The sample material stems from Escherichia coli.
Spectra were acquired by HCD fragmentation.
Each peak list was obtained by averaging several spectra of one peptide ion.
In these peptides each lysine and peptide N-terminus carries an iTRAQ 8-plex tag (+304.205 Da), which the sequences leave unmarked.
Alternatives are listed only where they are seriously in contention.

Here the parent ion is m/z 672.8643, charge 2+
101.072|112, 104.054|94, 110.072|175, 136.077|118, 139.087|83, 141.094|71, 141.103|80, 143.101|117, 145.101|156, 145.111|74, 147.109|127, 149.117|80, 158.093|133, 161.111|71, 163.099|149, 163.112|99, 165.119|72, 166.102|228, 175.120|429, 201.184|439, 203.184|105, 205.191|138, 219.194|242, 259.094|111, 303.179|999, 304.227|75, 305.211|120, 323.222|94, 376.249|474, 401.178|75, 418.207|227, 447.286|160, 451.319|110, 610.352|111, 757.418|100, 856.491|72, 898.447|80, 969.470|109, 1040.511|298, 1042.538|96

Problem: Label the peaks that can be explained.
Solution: 175.12 = y1; 303.18 = y3; 418.21 = y4; 898.45 = y8; 969.47 = y9; 376.25 = b1; 447.29 = b2; 610.35 = b3; 757.42 = b4; 856.49 = b5; 1042.54 = b7; 158.09 = y1-NH3; 401.18 = y4-NH3; 136.08 = imm Y; 305.21 = whole tag

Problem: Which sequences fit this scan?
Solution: {"AAYFVAN[Deamidated]GAR": "99%"}

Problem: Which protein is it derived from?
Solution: Ribonucleotide monophosphatase NagD (nagD, P0AF24), residues 130 to 139.